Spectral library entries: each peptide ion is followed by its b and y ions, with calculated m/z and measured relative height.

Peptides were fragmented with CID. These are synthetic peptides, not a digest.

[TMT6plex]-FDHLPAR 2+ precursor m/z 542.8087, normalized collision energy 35
pic 492.266 / 1.000 b2
pic 593.352 / 0.890 y5
pic 742.409 / 0.190 b4
pic 629.324 / 0.100 b3
pic 343.209 / 0.090 y3
pic 910.498 / 0.090 b6
pic 175.119 / 0.050 y1
pic 456.293 / 0.050 y4
pic 377.239 / 0.040 b1
pic 708.379 / 0.040 y6
pic 420.234 / 0.030 b5++
pic 371.708 / 0.020 b4++
pic 455.753 / 0.020 b6++
pic 839.461 / 0.010 b5

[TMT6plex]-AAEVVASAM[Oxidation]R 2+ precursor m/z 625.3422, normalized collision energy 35
pic 501.287 / 1.000 b3
pic 600.355 / 1.000 b4
pic 770.461 / 0.760 b6
pic 699.424 / 0.710 b5
pic 949.477 / 0.670 y9
pic 301.207 / 0.640 b1
pic 749.397 / 0.600 y7
pic 857.493 / 0.360 b7
pic 372.244 / 0.350 b2
pic 878.440 / 0.310 y8
pic 1075.566 / 0.310 b9
pic 551.261 / 0.280 y5
pic 650.329 / 0.270 y6
pic 928.530 / 0.170 b8
pic 480.223 / 0.150 y4
pic 375.202 / 0.140 y7++
pic 393.191 / 0.110 y3
pic 325.668 / 0.030 y6++
pic 175.119 / 0.020 y1
pic 322.154 / 0.020 y2
pic 276.134 / 0.010 y5++
pic 475.242 / 0.010 y9++

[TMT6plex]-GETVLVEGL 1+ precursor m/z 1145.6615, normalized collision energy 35
pic 957.545 / 1.000 b7
pic 828.503 / 0.990 b6
pic 729.434 / 0.860 b5
pic 616.350 / 0.470 b4
pic 1014.567 / 0.350 b8
pic 517.282 / 0.180 b3
pic 416.234 / 0.070 b2
pic 730.435 / 0.030 y7

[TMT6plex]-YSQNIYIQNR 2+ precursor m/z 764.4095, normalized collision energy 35
pic 1135.585 / 1.000 y9
pic 998.514 / 0.846 b6
pic 835.451 / 0.789 b5
pic 722.367 / 0.654 b4
pic 1111.599 / 0.558 b7
pic 693.368 / 0.539 y5
pic 393.234 / 0.442 b1
pic 920.495 / 0.365 y7
pic 1353.700 / 0.327 b9
pic 530.305 / 0.250 y4
pic 608.324 / 0.231 b3
pic 1048.553 / 0.231 y8
pic 1239.657 / 0.231 b8
pic 417.220 / 0.173 y3
pic 480.266 / 0.173 b2
pic 806.452 / 0.173 y6
pic 289.162 / 0.096 y2

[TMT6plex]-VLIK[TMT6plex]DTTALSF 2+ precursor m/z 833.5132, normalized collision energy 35
pic 650.916 / 1.000 b8++
pic 707.458 / 0.900 b9++
pic 750.974 / 0.760 b10++
pic 514.349 / 0.730 b5++
pic 615.397 / 0.370 b7++
pic 564.873 / 0.110 b6++
pic 442.323 / 0.100 b2
pic 1337.788 / 0.100 y10
pic 329.239 / 0.090 b1
pic 1111.620 / 0.090 y8
pic 555.407 / 0.080 b3
pic 1027.692 / 0.070 b5
pic 1224.704 / 0.060 y9
pic 912.665 / 0.030 b4
pic 1128.739 / 0.020 b6
pic 1229.787 / 0.020 b7
pic 1300.824 / 0.020 b8
pic 556.313 / 0.010 y8++
pic 754.362 / 0.010 y7
pic 1413.908 / 0.010 b9

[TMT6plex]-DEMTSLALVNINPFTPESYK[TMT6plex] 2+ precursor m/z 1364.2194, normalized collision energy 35
pic 1197.635 / 1.000 y8
pic 852.466 / 0.760 y5
pic 1189.634 / 0.730 b9
pic 977.481 / 0.680 b7
pic 1090.565 / 0.670 b8
pic 1311.678 / 0.560 y9
pic 1538.805 / 0.520 y11
pic 1530.803 / 0.450 b12
pic 1416.761 / 0.410 b11
pic 906.444 / 0.340 b6
pic 1303.677 / 0.330 b10
pic 1637.874 / 0.220 y12
pic 953.514 / 0.200 y6
pic 1424.762 / 0.160 y10
pic 1750.958 / 0.160 y13
pic 626.371 / 0.150 y3
pic 1875.972 / 0.140 b15
pic 793.360 / 0.100 b5
pic 1821.995 / 0.090 y14
pic 706.328 / 0.080 b4
pic 1062.083 / 0.080 y17++
pic 1100.583 / 0.070 y7
pic 1192.125 / 0.070 y19++
pic 605.280 / 0.060 b3
pic 1774.925 / 0.060 b14
pic 474.240 / 0.050 b2
pic 539.339 / 0.040 y2
pic 875.982 / 0.030 y13++
pic 1935.079 / 0.030 y15
pic 755.414 / 0.020 y4
pic 968.043 / 0.020 y15++
pic 1011.559 / 0.020 y16++
pic 1127.603 / 0.020 y18++

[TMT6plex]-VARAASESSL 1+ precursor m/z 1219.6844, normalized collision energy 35
pic 914.526 / 1.000 b7
pic 1088.590 / 0.280 b9
pic 556.377 / 0.140 b3
pic 785.483 / 0.130 b6
pic 891.453 / 0.080 y9
pic 1001.558 / 0.080 b8
pic 698.451 / 0.060 b5
pic 820.416 / 0.060 y8
pic 400.276 / 0.050 b2
pic 627.414 / 0.030 b4

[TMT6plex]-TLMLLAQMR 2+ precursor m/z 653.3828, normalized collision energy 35
pic 688.427 / 1.000 b4
pic 801.511 / 0.778 b5
pic 862.464 / 0.741 y7
pic 975.548 / 0.667 y8
pic 575.342 / 0.629 b3
pic 1000.606 / 0.556 b7
pic 872.548 / 0.481 b6
pic 731.423 / 0.407 y6
pic 331.218 / 0.370 b1
pic 444.302 / 0.370 b2
pic 618.339 / 0.370 y5
pic 505.255 / 0.296 y4
pic 1131.647 / 0.185 b8
pic 488.278 / 0.111 y8++
pic 306.159 / 0.074 y2
pic 434.218 / 0.074 y3

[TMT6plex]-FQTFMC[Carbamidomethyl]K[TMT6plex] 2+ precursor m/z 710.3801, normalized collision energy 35
pic 667.347 / 1.000 y3
pic 915.463 / 0.930 y5
pic 1043.521 / 0.750 y6
pic 814.415 / 0.700 y4
pic 505.297 / 0.660 b2
pic 377.239 / 0.640 b1
pic 376.276 / 0.630 y1
pic 536.306 / 0.620 y2
pic 606.345 / 0.580 b3
pic 753.413 / 0.500 b4
pic 1044.484 / 0.500 b6
pic 884.454 / 0.470 b5
pic 458.235 / 0.020 y5++
pic 407.711 / 0.010 y4++

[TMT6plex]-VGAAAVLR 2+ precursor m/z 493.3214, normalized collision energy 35
pic 698.440 / 1.000 b6
pic 657.404 / 0.760 y7
pic 599.371 / 0.660 b5
pic 811.524 / 0.490 b7
pic 175.119 / 0.320 y1
pic 329.239 / 0.300 b1
pic 600.383 / 0.250 y6
pic 528.334 / 0.190 b4
pic 529.346 / 0.130 y5
pic 457.297 / 0.120 b3
pic 386.260 / 0.080 b2
pic 458.309 / 0.070 y4
pic 288.203 / 0.040 y2
pic 387.271 / 0.030 y3

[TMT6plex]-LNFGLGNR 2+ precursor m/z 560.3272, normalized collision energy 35
pic 777.400 / 1.000 y7
pic 774.471 / 0.930 b5
pic 661.387 / 0.750 b4
pic 945.536 / 0.660 b7
pic 230.137 / 0.610 y4++
pic 457.297 / 0.510 b2
pic 343.254 / 0.390 b1
pic 663.357 / 0.390 y6
pic 831.493 / 0.390 b6
pic 604.366 / 0.330 b3
pic 516.289 / 0.300 y5
pic 175.119 / 0.170 y1
pic 459.267 / 0.110 y4
pic 346.183 / 0.080 y3
pic 289.162 / 0.030 y2

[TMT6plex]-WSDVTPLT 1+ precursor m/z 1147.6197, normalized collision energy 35
pic 818.425 / 1.000 b5
pic 618.308 / 0.580 b3
pic 1028.561 / 0.510 b7
pic 717.377 / 0.400 b4
pic 416.250 / 0.050 b1
pic 503.282 / 0.040 b2
pic 915.477 / 0.030 b6

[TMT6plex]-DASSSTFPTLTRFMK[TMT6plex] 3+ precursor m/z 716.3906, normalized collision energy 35
pic 901.987 / 1.000 y14++
pic 685.397 / 0.450 y9++
pic 654.385 / 0.400 y3
pic 866.469 / 0.375 y13++
pic 376.276 / 0.350 y1
pic 925.446 / 0.350 b7
pic 345.197 / 0.275 b1
pic 779.437 / 0.275 y11++
pic 886.448 / 0.275 b14++
pic 507.316 / 0.250 y2
pic 677.330 / 0.250 b5
pic 778.378 / 0.250 b6
pic 611.863 / 0.200 y8++
pic 747.393 / 0.200 b12++
pic 822.953 / 0.200 y12++
pic 1222.718 / 0.175 y8
pic 503.266 / 0.150 b3
pic 590.298 / 0.125 b4
pic 735.921 / 0.125 y10++
pic 416.234 / 0.100 b2
pic 820.928 / 0.100 b13++
pic 563.336 / 0.075 y7++
pic 810.486 / 0.075 y4
pic 911.533 / 0.075 y5
pic 456.270 / 0.050 y5++
pic 512.812 / 0.050 y6++
pic 1123.547 / 0.050 b9
pic 1369.786 / 0.050 y9
pic 1024.617 / 0.025 y6
pic 1125.665 / 0.025 y7

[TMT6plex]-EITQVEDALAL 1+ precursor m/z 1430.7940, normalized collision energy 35
pic 1228.662 / 1.000 b9
pic 1299.699 / 0.850 b10
pic 1115.578 / 0.630 b8
pic 1044.541 / 0.600 b7
pic 800.472 / 0.170 b5
pic 929.514 / 0.160 b6
pic 701.403 / 0.120 b4
pic 472.297 / 0.030 b2
pic 573.345 / 0.030 b3